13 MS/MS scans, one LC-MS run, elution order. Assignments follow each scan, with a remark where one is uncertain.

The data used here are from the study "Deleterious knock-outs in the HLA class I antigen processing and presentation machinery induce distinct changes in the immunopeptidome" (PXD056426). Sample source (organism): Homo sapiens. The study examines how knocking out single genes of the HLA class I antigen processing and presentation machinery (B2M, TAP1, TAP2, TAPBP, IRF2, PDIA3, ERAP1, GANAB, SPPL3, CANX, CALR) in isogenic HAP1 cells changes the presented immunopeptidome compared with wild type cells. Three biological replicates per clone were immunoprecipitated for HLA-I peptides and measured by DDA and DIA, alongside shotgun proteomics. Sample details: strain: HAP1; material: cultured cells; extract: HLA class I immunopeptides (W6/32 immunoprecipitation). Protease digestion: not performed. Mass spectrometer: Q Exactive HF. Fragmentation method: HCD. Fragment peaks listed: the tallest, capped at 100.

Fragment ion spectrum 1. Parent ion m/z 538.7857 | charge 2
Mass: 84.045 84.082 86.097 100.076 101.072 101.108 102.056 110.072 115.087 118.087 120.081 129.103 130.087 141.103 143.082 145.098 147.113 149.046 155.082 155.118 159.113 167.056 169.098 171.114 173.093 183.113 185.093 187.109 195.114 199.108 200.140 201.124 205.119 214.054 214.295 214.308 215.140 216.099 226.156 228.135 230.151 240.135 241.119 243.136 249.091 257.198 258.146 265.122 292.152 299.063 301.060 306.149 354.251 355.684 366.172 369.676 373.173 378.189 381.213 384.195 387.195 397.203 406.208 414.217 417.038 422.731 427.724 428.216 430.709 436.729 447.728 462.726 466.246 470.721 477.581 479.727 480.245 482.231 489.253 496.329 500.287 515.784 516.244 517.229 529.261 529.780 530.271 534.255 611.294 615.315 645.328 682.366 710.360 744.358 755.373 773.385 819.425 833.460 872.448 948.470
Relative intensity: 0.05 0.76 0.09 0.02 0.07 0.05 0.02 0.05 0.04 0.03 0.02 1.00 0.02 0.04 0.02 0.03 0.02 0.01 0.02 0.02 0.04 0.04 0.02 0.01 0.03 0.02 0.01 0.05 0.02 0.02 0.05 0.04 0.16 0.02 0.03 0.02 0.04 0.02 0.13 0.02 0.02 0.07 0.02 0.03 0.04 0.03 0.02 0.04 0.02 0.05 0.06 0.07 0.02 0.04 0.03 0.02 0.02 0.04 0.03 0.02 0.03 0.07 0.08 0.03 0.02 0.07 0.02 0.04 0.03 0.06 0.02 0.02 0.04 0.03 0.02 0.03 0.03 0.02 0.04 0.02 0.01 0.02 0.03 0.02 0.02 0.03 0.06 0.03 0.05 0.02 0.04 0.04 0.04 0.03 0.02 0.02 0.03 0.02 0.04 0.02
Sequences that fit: {"KEDGSKQVSV": "99%"}
Explained intensity: 36% | Protein's organism: Homo sapiens
Assignments: {"y1+": 118.087, "y2+": 205.119, "y8+": 819.425, "y9+": 948.470, "b2+": 258.146, "b3+": 373.173, "b5+": 517.229, "b6+": 645.328, "b7+": 773.385, "b7++": 387.195, "b8+": 872.448, "b8++": 436.729, "b9++": 480.245, "y1-H2O+": 100.076, "y2-H2O+": 187.109, "b2-H2O+": 240.135, "b2-NH3+": 241.119, "b7-H2O+": 755.373, "b7-H2O++": 378.189, "b8-H2O++": 427.724, "b8-NH3++": 428.216, "a1+": 101.108, "a2+": 230.151, "precursor-H2O++": 529.780, "precursor-NH3++": 530.271, "immonium E-H2O": 84.045, "immonium K-NH3": 84.082, "immonium Q": 101.072, "immonium E": 102.056}

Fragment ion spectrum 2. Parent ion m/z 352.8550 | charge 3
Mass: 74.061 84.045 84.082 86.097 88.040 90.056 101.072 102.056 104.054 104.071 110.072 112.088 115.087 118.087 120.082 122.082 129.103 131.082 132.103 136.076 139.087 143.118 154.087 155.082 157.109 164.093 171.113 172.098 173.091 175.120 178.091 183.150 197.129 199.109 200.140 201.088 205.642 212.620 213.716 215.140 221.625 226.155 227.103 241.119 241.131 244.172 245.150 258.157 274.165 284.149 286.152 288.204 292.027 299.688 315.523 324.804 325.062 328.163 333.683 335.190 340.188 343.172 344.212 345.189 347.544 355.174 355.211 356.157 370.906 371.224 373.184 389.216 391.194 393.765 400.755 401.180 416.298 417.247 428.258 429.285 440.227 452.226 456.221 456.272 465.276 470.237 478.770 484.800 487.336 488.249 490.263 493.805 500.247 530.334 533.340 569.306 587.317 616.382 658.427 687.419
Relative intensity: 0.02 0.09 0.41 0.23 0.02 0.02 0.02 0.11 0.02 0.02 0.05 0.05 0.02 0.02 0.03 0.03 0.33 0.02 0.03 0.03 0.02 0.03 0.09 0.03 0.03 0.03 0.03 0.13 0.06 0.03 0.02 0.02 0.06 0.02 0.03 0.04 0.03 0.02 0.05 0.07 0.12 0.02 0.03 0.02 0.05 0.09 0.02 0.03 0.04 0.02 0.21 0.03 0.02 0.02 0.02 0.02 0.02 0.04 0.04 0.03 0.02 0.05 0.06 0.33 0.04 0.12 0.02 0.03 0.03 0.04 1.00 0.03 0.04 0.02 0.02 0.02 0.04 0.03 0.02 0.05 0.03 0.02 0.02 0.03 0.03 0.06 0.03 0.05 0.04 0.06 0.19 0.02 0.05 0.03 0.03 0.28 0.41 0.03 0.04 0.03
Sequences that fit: {"RESPPTRDV": "99%"}
Explained intensity: 47% | Protein's organism: Homo sapiens
Assignments: {"y1+": 118.087, "y3+": 389.216, "y4+": 490.263, "y5+": 587.317, "b2+": 286.152, "b3+": 373.184, "b4+": 470.237, "b5++": 284.149, "y5-H2O+": 569.306, "y6-H2O++": 333.683, "b3-H2O+": 355.174, "b3-NH3+": 356.157, "b3-H2O++": 178.091, "b4-H2O+": 452.226, "a2+": 258.157, "a3+": 345.189, "int(PT-CO)": 171.113, "int(PT)": 199.109, "int(PTR)": 355.211, "immonium T": 74.061, "immonium E-H2O": 84.045, "immonium D": 88.040, "immonium E": 102.056, "immonium R-NH3": 112.088}

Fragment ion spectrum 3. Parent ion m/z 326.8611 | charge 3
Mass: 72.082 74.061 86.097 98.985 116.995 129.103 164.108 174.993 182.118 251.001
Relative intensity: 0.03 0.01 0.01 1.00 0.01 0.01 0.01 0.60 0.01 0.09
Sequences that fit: {"TM(+15.99)SAVVKKV": "60%"}
Assignments: {"a1+": 74.061, "immonium V": 72.082}

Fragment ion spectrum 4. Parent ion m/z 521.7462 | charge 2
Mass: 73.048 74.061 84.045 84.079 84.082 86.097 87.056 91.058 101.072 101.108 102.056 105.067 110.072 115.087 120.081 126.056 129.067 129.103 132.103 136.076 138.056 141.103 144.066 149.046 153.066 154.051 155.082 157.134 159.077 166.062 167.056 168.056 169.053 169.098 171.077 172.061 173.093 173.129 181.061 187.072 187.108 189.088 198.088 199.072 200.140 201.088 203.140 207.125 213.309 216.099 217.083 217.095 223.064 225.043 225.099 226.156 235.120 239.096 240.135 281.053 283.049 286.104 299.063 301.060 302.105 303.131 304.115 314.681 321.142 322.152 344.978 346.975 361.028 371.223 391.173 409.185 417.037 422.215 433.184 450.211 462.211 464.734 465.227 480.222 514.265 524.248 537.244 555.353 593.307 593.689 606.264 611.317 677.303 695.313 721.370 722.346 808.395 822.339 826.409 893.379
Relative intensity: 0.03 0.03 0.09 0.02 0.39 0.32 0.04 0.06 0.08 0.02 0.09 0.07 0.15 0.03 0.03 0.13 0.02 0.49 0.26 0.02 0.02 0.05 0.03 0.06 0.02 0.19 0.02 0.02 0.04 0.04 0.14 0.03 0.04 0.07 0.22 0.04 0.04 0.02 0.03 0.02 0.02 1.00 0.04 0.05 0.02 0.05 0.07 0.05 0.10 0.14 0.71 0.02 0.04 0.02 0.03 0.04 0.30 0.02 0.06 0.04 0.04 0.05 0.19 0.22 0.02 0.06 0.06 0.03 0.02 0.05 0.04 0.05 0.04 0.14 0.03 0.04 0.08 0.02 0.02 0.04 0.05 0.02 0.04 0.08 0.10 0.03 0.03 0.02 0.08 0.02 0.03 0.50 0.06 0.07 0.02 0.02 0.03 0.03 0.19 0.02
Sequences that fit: {"SESQPHSSAL": "99%"}
Explained intensity: 52% | Protein's organism: Homo sapiens
Assignments: {"y1+": 132.103, "y2+": 203.140, "y5+": 514.265, "y6+": 611.317, "y8+": 826.409, "b2+": 217.083, "b3+": 304.115, "y6-H2O+": 593.307, "y7-H2O+": 721.370, "y7-NH3+": 722.346, "y8-H2O+": 808.395, "b2-H2O+": 199.072, "b3-H2O+": 286.104, "b8-H2O+": 822.339, "b9-H2O+": 893.379, "a2+": 189.088, "int(SA)": 159.077, "int(SQ-H2O)": 198.088, "int(PH-CO)": 207.125, "int(SQ)": 216.099, "int(HS)": 225.099, "int(PH)": 235.120, "int(PHS)": 322.152, "int(PHSS)": 409.185, "int(SQPH)": 450.211, "int(PHSSA)": 480.222, "immonium E-H2O": 84.045, "immonium L/I": 86.097, "immonium Q": 101.072, "immonium E": 102.056, "immonium H": 110.072}

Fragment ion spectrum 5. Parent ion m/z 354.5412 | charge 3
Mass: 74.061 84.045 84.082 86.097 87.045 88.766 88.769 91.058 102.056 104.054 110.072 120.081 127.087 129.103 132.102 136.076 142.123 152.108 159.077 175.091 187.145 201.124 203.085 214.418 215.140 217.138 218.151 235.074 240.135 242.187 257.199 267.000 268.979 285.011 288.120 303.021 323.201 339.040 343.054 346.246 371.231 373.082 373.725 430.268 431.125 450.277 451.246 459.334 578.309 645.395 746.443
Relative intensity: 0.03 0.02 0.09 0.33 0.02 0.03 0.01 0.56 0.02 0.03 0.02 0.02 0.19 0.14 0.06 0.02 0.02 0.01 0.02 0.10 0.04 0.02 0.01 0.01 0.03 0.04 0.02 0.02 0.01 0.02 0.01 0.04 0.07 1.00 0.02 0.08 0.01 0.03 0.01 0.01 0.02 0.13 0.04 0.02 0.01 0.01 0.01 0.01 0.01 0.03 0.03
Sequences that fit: {"AMLTGELKKA": "99%"}
Explained intensity: 23% | Protein's organism: Homo sapiens
Assignments: {"y2+": 218.151, "y3+": 346.246, "y4+": 459.334, "y6+": 645.395, "y6++": 323.201, "y7+": 746.443, "y7++": 373.725, "y8++": 430.268, "b2+": 203.085, "y2-NH3+": 201.124, "a2+": 175.091, "immonium T": 74.061, "immonium E-H2O": 84.045, "immonium K-NH3": 84.082, "immonium L/I": 86.097, "immonium E": 102.056, "immonium M": 104.054}

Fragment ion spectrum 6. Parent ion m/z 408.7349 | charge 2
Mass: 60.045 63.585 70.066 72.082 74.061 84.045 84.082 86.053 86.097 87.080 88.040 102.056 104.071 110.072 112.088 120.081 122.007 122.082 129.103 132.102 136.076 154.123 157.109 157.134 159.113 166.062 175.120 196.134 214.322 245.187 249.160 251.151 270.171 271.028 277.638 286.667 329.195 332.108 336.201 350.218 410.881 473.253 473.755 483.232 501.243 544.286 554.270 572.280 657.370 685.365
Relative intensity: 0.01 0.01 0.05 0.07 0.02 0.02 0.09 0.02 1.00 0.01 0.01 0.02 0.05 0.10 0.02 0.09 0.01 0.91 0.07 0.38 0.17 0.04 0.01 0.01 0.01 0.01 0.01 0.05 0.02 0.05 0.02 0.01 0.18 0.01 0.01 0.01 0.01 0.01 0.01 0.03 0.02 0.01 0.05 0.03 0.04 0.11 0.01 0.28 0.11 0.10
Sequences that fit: {"REAGSALL": "85%"}
Explained intensity: 50% | Protein's organism: Homo sapiens
Assignments: {"y1+": 132.102, "y2+": 245.187, "b5+": 501.243, "b6+": 572.280, "b7+": 685.365, "b5-H2O+": 483.232, "b6-H2O+": 554.270, "b6-H2O++": 277.638, "a3+": 329.195, "a6+": 544.286, "a7+": 657.370, "immonium S": 60.045, "immonium E-H2O": 84.045, "immonium L/I": 86.097, "immonium E": 102.056, "immonium R-NH3": 112.088}

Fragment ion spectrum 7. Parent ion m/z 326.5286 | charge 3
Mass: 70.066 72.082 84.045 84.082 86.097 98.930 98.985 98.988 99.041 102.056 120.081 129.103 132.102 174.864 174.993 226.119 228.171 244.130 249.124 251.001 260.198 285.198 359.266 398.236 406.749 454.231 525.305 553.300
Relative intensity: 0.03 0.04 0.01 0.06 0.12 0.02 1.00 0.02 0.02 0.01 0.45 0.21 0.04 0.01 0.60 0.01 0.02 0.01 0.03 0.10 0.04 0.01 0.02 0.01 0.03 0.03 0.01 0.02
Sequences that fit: {"FEDKVVKL": "75%", "KDVFDLKI": "15%"}
The evidence is split between these peptides.
Assignments (first sequence): {"y1+": 132.102, "y2+": 260.198, "y3+": 359.266, "y7-H2O++": 406.749, "a2+": 249.124, "immonium V": 72.082, "immonium E-H2O": 84.045, "immonium K-NH3": 84.082, "immonium L/I": 86.097, "immonium E": 102.056, "immonium F": 120.081}

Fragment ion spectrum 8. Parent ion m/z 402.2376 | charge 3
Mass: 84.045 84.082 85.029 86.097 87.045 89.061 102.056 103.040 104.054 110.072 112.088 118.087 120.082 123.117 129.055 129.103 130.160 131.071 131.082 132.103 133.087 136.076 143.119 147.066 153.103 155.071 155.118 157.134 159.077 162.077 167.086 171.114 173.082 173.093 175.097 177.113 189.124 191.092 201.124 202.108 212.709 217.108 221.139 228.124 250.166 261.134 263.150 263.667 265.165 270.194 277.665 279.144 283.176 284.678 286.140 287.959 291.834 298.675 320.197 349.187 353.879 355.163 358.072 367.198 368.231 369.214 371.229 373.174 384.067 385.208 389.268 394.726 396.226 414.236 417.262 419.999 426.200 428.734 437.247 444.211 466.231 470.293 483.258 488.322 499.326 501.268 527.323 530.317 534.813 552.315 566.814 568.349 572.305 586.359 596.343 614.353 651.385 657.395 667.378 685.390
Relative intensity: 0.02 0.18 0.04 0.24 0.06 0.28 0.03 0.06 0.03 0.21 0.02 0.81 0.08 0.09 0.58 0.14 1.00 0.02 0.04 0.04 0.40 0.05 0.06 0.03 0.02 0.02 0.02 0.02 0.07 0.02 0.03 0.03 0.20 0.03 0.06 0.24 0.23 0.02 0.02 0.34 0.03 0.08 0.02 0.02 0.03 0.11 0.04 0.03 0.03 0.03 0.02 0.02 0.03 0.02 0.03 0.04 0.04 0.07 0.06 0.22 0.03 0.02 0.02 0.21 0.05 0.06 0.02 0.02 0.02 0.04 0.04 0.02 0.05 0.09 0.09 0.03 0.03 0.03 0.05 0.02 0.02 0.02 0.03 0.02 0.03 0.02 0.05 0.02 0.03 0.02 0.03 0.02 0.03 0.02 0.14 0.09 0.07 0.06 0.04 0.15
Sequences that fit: {"RLFHYRITV": "99%"}
Explained intensity: 21% | Protein's organism: Homo sapiens
Assignments: {"y1+": 118.087, "y4+": 488.322, "y5+": 651.385, "y6++": 394.726, "b2+": 270.194, "b3+": 417.262, "b4++": 277.665, "b6++": 437.247, "y2-H2O+": 201.124, "b6-NH3++": 428.734, "a3+": 389.268, "immonium L/I": 86.097, "immonium H": 110.072, "immonium R-NH3": 112.088, "immonium F": 120.082, "immonium Y": 136.076}

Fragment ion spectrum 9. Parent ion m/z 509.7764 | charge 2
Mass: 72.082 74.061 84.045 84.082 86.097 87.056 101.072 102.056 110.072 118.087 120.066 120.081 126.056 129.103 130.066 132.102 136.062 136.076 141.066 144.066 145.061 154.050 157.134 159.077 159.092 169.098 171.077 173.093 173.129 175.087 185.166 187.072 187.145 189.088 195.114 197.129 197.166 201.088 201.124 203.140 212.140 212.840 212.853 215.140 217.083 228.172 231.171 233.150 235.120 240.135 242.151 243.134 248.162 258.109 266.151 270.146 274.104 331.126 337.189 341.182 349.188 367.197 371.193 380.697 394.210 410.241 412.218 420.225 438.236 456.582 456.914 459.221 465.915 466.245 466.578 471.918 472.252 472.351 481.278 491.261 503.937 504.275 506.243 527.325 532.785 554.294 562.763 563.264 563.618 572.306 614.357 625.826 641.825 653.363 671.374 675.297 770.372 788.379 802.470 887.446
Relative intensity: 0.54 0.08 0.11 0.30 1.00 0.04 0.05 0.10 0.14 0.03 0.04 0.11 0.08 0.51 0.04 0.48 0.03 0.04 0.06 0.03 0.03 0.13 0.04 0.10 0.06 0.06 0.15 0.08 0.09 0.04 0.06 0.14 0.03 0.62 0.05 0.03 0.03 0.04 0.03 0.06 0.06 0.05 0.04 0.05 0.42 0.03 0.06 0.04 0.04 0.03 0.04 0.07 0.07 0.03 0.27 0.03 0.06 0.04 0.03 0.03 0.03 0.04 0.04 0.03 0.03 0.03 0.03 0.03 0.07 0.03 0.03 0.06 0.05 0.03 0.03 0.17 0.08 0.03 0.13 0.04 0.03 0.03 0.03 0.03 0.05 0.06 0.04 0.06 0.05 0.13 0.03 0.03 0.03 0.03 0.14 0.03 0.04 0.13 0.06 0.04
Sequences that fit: {"SEGSGEKLVL": "98%"}
Explained intensity: 44% | Protein's organism: Homo sapiens
Assignments: {"y1+": 132.102, "y2+": 231.171, "y4+": 472.351, "y8+": 802.470, "b2+": 217.083, "b3+": 274.104, "b7+": 675.297, "b8+": 788.379, "b9+": 887.446, "b8-H2O+": 770.372, "a2+": 189.088, "int(EGSG)": 331.126, "immonium V": 72.082, "immonium E-H2O": 84.045, "immonium K-NH3": 84.082, "immonium L/I": 86.097, "immonium E": 102.056}

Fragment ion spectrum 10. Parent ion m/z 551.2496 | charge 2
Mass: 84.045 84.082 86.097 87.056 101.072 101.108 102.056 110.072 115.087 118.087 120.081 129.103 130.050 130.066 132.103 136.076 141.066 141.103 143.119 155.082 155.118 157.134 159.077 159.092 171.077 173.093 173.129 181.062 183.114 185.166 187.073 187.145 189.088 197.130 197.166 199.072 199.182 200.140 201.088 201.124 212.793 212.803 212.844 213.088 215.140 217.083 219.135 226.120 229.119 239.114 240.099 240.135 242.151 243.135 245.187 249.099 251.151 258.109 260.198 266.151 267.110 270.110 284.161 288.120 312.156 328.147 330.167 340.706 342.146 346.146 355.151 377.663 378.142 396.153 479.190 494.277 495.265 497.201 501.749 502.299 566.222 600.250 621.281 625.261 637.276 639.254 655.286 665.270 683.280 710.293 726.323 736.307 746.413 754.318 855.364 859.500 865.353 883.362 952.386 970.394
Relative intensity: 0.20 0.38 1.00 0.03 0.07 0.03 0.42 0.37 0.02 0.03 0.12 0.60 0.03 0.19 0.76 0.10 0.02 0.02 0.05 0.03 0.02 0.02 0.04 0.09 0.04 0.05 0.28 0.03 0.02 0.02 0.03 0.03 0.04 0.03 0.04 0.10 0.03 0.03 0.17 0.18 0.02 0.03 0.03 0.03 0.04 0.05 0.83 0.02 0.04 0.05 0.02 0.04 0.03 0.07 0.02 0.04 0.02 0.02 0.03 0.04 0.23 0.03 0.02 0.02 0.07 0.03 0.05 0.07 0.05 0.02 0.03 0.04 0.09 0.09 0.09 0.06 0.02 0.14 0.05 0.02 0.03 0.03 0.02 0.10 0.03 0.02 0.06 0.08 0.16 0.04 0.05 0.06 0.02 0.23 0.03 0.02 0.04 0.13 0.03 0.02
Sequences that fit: {"HEETWAESL": "99%"}
Explained intensity: 63% | Protein's organism: Homo sapiens
Assignments: {"y1+": 132.103, "y2+": 219.135, "b2+": 267.110, "b3+": 396.153, "b4+": 497.201, "b5+": 683.280, "b5++": 342.146, "b6+": 754.318, "b6++": 377.663, "b7+": 883.362, "b8+": 970.394, "y2-H2O+": 201.124, "y3-H2O+": 330.167, "b3-H2O+": 378.142, "b4-H2O+": 479.190, "b4-H2O++": 240.099, "b5-H2O+": 665.270, "b6-H2O+": 736.307, "b7-H2O+": 865.353, "b8-H2O+": 952.386, "a2+": 239.114, "a5+": 655.286, "a6+": 726.323, "a7+": 855.364, "int(AE-CO)": 173.093, "int(ES-CO)": 189.088, "int(ES-H2O)": 199.072, "int(AE)": 201.088, "int(ES)": 217.083, "int(AES-H2O)": 270.110, "int(AES)": 288.120, "immonium E-H2O": 84.045, "immonium L/I": 86.097, "immonium E": 102.056, "immonium H": 110.072, "immonium W": 159.092}

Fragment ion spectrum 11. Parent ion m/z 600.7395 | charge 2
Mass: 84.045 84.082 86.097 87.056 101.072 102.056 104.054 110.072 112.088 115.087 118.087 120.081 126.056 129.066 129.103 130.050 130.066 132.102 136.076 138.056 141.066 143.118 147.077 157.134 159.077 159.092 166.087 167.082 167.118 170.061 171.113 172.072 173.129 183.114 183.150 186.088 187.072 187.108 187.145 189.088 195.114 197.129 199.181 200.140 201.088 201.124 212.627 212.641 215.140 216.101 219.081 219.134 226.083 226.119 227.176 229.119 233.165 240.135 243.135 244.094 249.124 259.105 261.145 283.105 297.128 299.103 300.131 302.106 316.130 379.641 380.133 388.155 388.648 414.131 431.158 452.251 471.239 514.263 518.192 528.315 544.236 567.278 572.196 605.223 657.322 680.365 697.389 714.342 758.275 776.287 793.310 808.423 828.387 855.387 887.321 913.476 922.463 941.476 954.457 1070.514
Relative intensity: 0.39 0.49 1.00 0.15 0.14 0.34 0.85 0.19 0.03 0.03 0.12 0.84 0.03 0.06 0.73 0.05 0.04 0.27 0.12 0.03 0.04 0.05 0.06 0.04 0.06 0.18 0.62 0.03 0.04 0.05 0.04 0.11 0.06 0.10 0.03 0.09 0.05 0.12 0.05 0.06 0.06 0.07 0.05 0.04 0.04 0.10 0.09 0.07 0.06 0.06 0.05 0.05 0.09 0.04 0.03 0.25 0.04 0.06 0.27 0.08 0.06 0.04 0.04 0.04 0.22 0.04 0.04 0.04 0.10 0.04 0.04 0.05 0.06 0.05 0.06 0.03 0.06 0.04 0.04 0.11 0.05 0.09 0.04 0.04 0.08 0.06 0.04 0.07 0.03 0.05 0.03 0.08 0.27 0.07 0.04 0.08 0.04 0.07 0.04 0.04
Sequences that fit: {"WEDSSNGQMF": "99%"}
Explained intensity: 35% | Protein's organism: Homo sapiens
Assignments: {"y1+": 166.087, "y2+": 297.128, "b2+": 316.130, "b3+": 431.158, "b4+": 518.192, "b5+": 605.223, "b7+": 776.287, "b7-H2O+": 758.275, "b8-NH3+": 887.321, "int(SNG)": 259.105, "int(NGQ)": 300.131, "immonium E-H2O": 84.045, "immonium N": 87.056, "immonium Q": 101.072, "immonium E": 102.056, "immonium M": 104.054, "immonium F": 120.081, "immonium W": 159.092}

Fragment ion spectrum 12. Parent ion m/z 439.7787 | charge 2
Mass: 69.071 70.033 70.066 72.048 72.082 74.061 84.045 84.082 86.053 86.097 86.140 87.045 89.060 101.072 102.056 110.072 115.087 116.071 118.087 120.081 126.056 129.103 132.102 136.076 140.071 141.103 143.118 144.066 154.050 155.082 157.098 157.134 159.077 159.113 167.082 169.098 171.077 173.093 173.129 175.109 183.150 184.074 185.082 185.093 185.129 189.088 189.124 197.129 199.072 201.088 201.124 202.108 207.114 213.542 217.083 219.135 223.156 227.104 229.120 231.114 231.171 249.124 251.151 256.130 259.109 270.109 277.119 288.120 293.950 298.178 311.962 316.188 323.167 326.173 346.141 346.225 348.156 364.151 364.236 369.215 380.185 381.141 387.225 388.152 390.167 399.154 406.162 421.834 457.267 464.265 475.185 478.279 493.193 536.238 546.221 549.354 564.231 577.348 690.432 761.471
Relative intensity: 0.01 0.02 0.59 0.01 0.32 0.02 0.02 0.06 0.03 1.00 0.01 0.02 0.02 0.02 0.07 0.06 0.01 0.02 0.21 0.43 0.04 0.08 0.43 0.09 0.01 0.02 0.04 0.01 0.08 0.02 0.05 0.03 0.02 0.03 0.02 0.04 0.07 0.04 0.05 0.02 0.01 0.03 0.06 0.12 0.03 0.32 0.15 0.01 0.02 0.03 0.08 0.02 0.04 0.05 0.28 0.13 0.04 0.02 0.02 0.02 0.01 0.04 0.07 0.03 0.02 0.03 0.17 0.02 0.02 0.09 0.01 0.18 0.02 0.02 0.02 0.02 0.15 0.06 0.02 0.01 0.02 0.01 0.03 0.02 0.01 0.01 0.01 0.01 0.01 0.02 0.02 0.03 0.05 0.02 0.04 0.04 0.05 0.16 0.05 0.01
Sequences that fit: {"HIIGGVIAV": "98%"}
Explained intensity: 30% | Protein's organism: Homo sapiens
Assignments: {"y1+": 118.087, "y2+": 189.124, "b2+": 251.151, "b3+": 364.236, "b5+": 478.279, "b6+": 577.348, "b7+": 690.432, "b8+": 761.471, "b3-H2O+": 346.225, "a2+": 223.156, "a6+": 549.354, "immonium V": 72.082, "immonium L/I": 86.097, "immonium H": 110.072}

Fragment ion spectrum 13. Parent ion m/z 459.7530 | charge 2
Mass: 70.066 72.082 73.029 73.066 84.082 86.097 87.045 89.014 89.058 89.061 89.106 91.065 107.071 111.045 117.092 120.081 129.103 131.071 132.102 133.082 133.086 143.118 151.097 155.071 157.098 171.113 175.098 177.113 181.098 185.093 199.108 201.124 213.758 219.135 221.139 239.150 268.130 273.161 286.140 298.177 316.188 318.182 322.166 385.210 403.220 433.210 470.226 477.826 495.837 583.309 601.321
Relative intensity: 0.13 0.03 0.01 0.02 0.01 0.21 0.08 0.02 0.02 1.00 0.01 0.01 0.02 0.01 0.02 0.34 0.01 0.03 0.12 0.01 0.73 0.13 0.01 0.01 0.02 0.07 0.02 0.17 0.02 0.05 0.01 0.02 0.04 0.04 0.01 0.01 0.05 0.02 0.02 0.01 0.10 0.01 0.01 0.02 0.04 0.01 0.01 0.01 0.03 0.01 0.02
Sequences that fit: {"GLFPTSPSL": "99%"}
Explained intensity: 35% | Protein's organism: Homo sapiens
Assignments: {"y1+": 132.102, "y2+": 219.135, "y3+": 316.188, "y4+": 403.220, "y6+": 601.321, "b2+": 171.113, "b3+": 318.182, "y2-H2O+": 201.124, "y3-H2O+": 298.177, "y4-H2O+": 385.210, "y6-H2O+": 583.309, "a2+": 143.118, "int(PTS-H2O)": 268.130, "int(PTS)": 286.140, "int(FPTS)": 433.210, "int(PTSPS)": 470.226, "immonium P": 70.066, "immonium L/I": 86.097, "immonium F": 120.081}